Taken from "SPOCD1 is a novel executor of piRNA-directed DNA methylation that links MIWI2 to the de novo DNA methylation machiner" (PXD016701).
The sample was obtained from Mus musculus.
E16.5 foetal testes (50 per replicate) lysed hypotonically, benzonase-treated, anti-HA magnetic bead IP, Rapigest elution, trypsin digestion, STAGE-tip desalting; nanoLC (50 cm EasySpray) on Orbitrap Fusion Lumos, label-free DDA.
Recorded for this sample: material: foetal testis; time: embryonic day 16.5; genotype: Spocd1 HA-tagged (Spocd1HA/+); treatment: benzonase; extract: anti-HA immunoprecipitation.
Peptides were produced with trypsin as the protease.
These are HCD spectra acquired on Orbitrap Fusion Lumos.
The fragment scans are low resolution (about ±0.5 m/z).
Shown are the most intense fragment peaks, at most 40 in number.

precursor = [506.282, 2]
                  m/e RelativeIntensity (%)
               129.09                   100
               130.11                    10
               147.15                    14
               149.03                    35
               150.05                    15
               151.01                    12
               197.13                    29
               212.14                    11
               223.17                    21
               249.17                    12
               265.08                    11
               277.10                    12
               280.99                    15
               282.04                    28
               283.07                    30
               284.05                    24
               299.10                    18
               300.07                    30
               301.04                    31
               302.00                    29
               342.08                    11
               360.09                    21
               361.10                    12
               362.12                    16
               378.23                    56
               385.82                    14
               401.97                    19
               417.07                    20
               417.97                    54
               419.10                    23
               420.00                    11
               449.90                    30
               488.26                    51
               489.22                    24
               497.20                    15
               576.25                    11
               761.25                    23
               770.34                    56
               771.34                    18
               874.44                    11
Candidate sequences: {"LKGHTDNVK": "99%"}
Formula: C43H74N14O14
Intensity explained: 36%
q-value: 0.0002
Protein: WD repeat-containing protein 48 (Wdr48, Q8BH57)
Position in protein: 206-214
Taxon: Mus musculus
Measured neutral mass: 1010.549 Da
Residues whose order the peaks leave open: T5-D6, N7-V8
Fragment ions: y1-H2O = 129.09, y1 = 147.15, b3-H2O = 280.99, b3-NH3 = 282.04, b3 = 299.10, y3-H2O = 342.08, y3 = 360.09, y7 2+ = 385.82, y8 2+ = 449.90, precursor-H2O 2+ = 497.20, y5 = 576.25, y7 = 770.34, y7 iso1 = 771.34